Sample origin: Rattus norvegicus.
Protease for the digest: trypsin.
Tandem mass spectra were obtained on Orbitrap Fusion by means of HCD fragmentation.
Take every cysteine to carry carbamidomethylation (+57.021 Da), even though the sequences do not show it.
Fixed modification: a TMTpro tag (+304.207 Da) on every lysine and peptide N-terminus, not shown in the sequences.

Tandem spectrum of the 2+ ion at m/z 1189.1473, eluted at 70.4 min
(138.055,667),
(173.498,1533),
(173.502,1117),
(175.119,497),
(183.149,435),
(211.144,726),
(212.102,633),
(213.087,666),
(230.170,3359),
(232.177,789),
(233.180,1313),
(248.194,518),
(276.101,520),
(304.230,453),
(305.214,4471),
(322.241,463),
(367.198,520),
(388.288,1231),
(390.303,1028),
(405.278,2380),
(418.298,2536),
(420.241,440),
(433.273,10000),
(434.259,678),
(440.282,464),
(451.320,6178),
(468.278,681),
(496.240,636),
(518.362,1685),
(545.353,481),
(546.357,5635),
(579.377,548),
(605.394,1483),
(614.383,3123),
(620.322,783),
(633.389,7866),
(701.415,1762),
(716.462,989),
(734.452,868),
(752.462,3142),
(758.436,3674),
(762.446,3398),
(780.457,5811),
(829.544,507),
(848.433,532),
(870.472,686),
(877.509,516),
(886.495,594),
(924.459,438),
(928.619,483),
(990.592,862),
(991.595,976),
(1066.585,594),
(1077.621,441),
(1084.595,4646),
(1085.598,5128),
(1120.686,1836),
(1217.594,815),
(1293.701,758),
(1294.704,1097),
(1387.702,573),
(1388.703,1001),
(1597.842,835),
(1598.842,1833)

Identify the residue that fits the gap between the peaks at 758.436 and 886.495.
Subtraction gives 128.059, which matches the residue mass of glutamine (Q) (128.059).

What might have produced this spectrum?
- QLSFPLSSEPTQGSYK (prob. 0.99)

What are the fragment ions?
183.15: internal PL-CO, 211.14: internal PL, 305.21: cleaved tag, 405.28: a1, 433.27: b1, 451.32: y1, 518.36: a2, 546.36: b2, 605.39: a3, 614.38: y2, 633.39: b3, 701.42: y3, 752.46: a4, 758.44: y4, 762.45: b4-H2O, 780.46: b4, 877.51: b5, 886.50: y5, 990.59: b6, 991.60: b6 iso1, 1066.59: y7-H2O, 1077.62: b7, 1084.60: y7, 1085.60: y7 iso1, 1293.70: b9, 1294.70: b9 iso1, 1387.70: y10, 1597.84: y12

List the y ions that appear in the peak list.
y1, y2, y3, y4, y5, y7, y10 and y12.